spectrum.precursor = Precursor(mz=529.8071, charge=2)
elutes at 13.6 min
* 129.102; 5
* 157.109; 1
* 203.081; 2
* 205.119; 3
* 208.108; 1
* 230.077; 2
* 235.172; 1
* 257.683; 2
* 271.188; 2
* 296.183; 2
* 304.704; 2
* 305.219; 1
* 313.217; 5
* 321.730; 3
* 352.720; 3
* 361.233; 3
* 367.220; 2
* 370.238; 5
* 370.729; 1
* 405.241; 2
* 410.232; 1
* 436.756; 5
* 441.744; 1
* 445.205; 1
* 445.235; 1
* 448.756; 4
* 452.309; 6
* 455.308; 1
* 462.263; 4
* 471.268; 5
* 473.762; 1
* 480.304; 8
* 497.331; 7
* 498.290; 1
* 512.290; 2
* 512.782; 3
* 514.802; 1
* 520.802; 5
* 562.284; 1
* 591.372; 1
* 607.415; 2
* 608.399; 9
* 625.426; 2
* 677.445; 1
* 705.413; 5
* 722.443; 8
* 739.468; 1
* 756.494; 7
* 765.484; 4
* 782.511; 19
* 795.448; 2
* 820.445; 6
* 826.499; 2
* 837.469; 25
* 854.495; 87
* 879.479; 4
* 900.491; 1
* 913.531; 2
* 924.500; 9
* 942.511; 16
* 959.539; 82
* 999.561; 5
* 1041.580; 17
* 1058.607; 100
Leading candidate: RRAIKNDSV (prob. 99%)
Matched intensity: 56%; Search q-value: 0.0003; Organism: Homo sapiens
Peak identities:
  205.119 y2
  562.284 y5
  497.331 b4
  625.426 b5
  313.217 b5++
  739.468 b6
  370.238 b6++
  854.495 b7
  471.268 b8++
  296.183 b2-NH3
  367.220 b3-NH3
  480.304 b4-NH3
  607.415 b5-H2O
  608.399 b5-NH3
  304.704 b5-NH3++
  722.443 b6-NH3
  361.233 b6-H2O++
  837.469 b7-NH3
  924.500 b8-NH3
  462.263 b8-H2O++
  826.499 a7
  520.802 precursor-H2O++
  1058.607 precursor
  445.205 int(KNDS)

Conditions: Species: Homo sapiens. Sample conditions: material: lung tumor tissue; clinical group: non-small cell lung carcinoma; extract: MHC class I immunoprecipitation (W6/32), eluted peptides. Digestion: none; peptides measured without protease treatment. The data come from orbitrap.